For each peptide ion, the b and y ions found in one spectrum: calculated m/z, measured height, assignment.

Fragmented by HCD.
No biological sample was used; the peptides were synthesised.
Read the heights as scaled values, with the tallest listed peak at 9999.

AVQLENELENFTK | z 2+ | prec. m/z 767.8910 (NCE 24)
147.113: 1000 <y1>
171.113: 3501 <b2>
248.160: 2099 <y2>
299.171: 9999 <b3>
395.229: 1500 <y3>
412.255: 2500 <b4>
497.746: 100 <y8^2>
509.272: 3000 <y4>
541.298: 1700 <b5>
562.267: 200 <y9^2>
618.809: 200 <y10^2>
638.314: 3300 <y5>
655.341: 400 <b6>
682.838: 5200 <y11^2>
732.372: 400 <y12^2>
751.398: 3200 <y6>
784.384: 1000 <b7>
880.441: 1999 <y7>
897.468: 500 <b8>
994.484: 5497 <y8>
1026.510: 400 <b9>
1123.527: 6601 <y9>
1140.553: 200 <b10>
1236.611: 6098 <y10>
1287.622: 300 <b11>
1364.669: 1500 <y11>
1388.669: 100 <b12>

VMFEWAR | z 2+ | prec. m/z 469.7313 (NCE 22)
175.119: 100 <y1>
231.116: 2900 <b2>
246.156: 200 <y2>
354.677: 1000 <y5^2>
378.185: 300 <b3>
420.197: 700 <y6^2>
432.235: 900 <y3>
507.227: 100 <b4>
561.278: 1400 <y4>
708.346: 9999 <y5>
839.387: 1700 <y6>

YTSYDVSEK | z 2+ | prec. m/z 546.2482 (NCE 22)
147.113: 200 <y1>
265.118: 6601 <b2>
352.150: 100 <b3>
363.187: 500 <y3>
414.193: 300 <y7^2>
462.256: 400 <y4>
464.717: 400 <y8^2>
577.283: 700 <y5>
630.241: 200 <b5>
740.346: 1000 <y6>
827.378: 9999 <y7>
928.426: 1800 <y8>

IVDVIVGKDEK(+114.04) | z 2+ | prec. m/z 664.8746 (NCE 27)
213.160: 3200 <b2>
261.156: 2800 <y1>
328.187: 7099 <b3>
427.255: 5800 <b4>
451.751: 500 <y7^2>
540.339: 2800 <b5>
558.798: 600 <y9^2>
608.333: 2199 <y10^2>
633.320: 900 <y4>
639.408: 600 <b6>
690.342: 8798 <y5>
789.410: 9999 <y6>
902.494: 7597 <y7>
1001.563: 1500 <y8>
1068.594: 900 <b10>
1116.589: 7099 <y9>

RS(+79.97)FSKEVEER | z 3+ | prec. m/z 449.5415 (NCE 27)
175.119: 1800 <y1>
266.640: 500 <y4^2>
304.162: 4699 <y2>
324.107: 800 <b2>
343.655: 600 <b5^2>
395.209: 1100 <y6^2>
408.176: 2199 <b6^2>
433.204: 6699 <y3>
438.725: 400 <y7^2>
457.710: 800 <b7^2>
512.259: 700 <y8^2>
522.232: 300 <b8^2>
532.273: 9999 <y4>
558.207: 1200 <b4>
586.753: 200 <b9^2>
661.315: 9701 <y5>
686.302: 1200 <b5>
789.410: 400 <y6>
815.345: 200 <b6>

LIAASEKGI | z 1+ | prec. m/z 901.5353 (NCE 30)
227.175: 3200 <b2>
298.213: 6098 <b3>
317.218: 9999 <y3>
369.250: 3100 <b4>
446.261: 3100 <y4>
456.282: 1600 <b5>
533.293: 3601 <y5>
585.324: 1700 <b6>
604.330: 2500 <y6>
675.367: 3899 <y7>
713.419: 2199 <b7>
770.441: 4799 <b8>
788.451: 1899 <y8>

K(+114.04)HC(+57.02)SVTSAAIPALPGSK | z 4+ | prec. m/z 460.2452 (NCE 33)
147.113: 800 <y1>
194.613: 100 <y4^2>
234.145: 600 <y2>
291.166: 600 <y3>
335.200: 6401 <y7^2>
363.671: 200 <b5^2>
380.204: 500 <b2>
388.219: 9999 <y4>
414.195: 600 <b6^2>
457.711: 1000 <b7^2>
493.230: 1600 <b8^2>
501.303: 1899 <y5>
528.748: 1100 <b9^2>
540.235: 100 <b3>
572.340: 1999 <y6>
627.267: 300 <b4>
669.393: 8500 <y7>
726.335: 900 <b5>
827.383: 400 <b6>
914.415: 400 <b7>
985.452: 800 <b8>
1056.489: 1200 <b9>

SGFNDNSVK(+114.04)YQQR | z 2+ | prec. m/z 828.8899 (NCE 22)
175.119: 2700 <y1>
292.129: 700 <b3>
303.178: 2300 <y2>
406.172: 1400 <b4>
431.236: 4099 <y3>
521.199: 2900 <b5>
594.299: 9999 <y4>
683.329: 5000 <y10^2>
722.274: 800 <b7>
756.863: 1999 <y11^2>
785.374: 1400 <y12^2>
821.342: 1400 <b8>
836.437: 9501 <y5>
935.506: 3601 <y6>
1022.538: 3999 <y7>
1063.480: 5497 <b9>
1136.581: 4299 <y8>
1226.544: 2300 <b10>
1251.608: 3300 <y9>
1354.602: 1500 <b11>
1482.661: 1800 <b12>

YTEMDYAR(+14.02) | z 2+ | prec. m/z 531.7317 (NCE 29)
189.135: 1200 <y1>
260.172: 700 <y2>
265.118: 2099 <b2>
394.161: 500 <b3>
423.235: 2600 <y3>
450.200: 200 <y7^2>
538.262: 3000 <y4>
669.302: 5200 <y5>
798.345: 9999 <y6>
899.393: 4599 <y7>

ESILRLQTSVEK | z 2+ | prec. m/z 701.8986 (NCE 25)
147.113: 9413 <y1>
217.082: 392 <b2>
276.155: 6469 <y2>
375.224: 1765 <y3>
462.256: 1765 <y4>
471.274: 588 <b8^2>
514.790: 784 <b9^2>
563.304: 3530 <y5>
564.325: 392 <b10^2>
593.861: 784 <y10^2>
599.351: 1177 <b5>
628.846: 980 <b11^2>
637.377: 4314 <y11^2>
691.362: 1177 <y6>
712.435: 784 <b6>
804.446: 1372 <y7>
840.494: 3921 <b7>
941.541: 1372 <b8>
960.547: 588 <y8>
1028.573: 3332 <b9>
1073.631: 588 <y9>
1127.642: 8236 <b10>
1256.684: 9999 <b11>